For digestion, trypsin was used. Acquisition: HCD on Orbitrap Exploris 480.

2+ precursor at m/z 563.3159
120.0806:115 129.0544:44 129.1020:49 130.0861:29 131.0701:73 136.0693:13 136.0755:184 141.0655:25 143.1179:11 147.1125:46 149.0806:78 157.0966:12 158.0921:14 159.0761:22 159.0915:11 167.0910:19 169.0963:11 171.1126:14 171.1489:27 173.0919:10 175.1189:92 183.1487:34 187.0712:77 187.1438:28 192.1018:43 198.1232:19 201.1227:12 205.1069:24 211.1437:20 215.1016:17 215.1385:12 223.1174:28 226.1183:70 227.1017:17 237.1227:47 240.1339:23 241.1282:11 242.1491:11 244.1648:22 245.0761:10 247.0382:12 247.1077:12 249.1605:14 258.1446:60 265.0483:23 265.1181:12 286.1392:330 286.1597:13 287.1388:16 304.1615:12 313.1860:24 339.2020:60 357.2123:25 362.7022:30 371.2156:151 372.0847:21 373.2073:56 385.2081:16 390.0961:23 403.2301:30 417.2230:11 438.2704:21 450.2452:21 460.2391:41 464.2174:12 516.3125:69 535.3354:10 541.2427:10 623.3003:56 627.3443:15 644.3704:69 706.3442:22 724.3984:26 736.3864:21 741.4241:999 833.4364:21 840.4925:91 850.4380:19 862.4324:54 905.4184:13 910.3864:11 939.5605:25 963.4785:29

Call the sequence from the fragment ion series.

The precursor has m/z 563.3159 and charge 2+, which gives a neutral mass of 1124.617 Da.

Reading from the C-terminal end, the y series starts at water plus a proton (19.018):
y1 175.1189: +156.1011 = R
y2 304.1615: +129.0426 = E
y3 403.2301: +99.0686 = V
y4 516.3125: +113.0824 = L/I
y5 644.3704: +128.0579 = Q
y6 741.4241: +97.0537 = P
y7 840.4925: +99.0684 = V
y8 939.5605: +99.0680 = V
Subtracting the last y ion from MH+: 186.06 = tentatively W, or A + D, or E + G, order unknown

b series read N-terminus first; origin at a proton (1.007):
b? 187.0712: +186.0639 = tentatively W, or A + D, or E + G, order unknown
b? 286.1392: +99.0680 = V
b? 385.2081: +99.0689 = V

The steps fix [186.0639 Da]VVPQLVER, where a mass stands for residues that they leave open. Read L as L or I.

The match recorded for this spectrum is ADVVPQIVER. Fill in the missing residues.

AD accounts for the 186.0639 gap (calc. 186.064).
Peptide mass: 1124.619 Da (calculated).

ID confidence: 99%
Peak assignments: y1+ 175.1189, y2+ 304.1615, y3+ 403.2301, y4+ 516.3125, y5+ 644.3704, y6+ 741.4241, y6++ 371.2156, y7+ 840.4925, y8+ 939.5605, b2+ 187.0712, b3+ 286.1392, b4+ 385.2081, y1-NH3+ 158.0921, y5-NH3+ 627.3443, y6-NH3+ 724.3984, y6-NH3++ 362.7022, a2+ 159.0761, a3+ 258.1446, a4+ 357.2123, internal-PQ-CO 198.1232, internal-DV 215.1016, internal-PQ 226.1183, internal-QI 242.1491, internal-PQI 339.2020, internal-VPQI 438.2704